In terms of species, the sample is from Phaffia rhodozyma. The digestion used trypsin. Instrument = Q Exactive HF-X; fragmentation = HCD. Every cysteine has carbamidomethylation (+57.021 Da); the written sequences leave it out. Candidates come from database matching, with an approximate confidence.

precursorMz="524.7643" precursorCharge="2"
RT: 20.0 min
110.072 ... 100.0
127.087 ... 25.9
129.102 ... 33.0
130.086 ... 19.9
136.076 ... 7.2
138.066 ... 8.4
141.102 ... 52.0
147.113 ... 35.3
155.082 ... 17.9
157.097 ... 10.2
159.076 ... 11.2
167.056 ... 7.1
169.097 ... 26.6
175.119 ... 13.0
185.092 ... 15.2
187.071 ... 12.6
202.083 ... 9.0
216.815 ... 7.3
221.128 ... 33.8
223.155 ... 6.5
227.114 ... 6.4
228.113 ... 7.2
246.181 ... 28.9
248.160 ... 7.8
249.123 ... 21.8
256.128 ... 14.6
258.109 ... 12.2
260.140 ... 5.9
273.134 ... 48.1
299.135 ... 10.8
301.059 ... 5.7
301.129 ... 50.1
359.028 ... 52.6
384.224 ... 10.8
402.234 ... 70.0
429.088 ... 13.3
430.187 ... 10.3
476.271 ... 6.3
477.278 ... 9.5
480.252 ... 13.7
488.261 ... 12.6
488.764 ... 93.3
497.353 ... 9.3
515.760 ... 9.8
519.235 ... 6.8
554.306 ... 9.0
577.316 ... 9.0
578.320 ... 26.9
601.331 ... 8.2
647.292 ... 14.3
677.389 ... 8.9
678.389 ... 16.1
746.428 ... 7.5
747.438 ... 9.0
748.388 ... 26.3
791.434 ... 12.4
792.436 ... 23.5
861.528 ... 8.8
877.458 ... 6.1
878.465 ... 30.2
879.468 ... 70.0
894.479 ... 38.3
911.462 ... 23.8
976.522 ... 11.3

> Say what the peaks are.
147.113 y1 +K, 248.160 y2 +T, 402.234 y4 +PG, 601.331 y6 +AQ, 911.462 y8 +YF, 301.129 b2 +HY, 519.235 b4 +FA, 647.292 b5 +Q, 129.102 y1-H2O, 130.086 y1-NH3, 384.224 y4-H2O, 430.187 b3-H2O, 273.134 a2, 515.760 p-H2O++, 256.128 int PGT, 110.072 H immonium, 136.076 Y immonium

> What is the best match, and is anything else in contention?
HYFAQPGTK
ID confidence: firm

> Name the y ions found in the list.
y1, y2, y4, y6 and y8.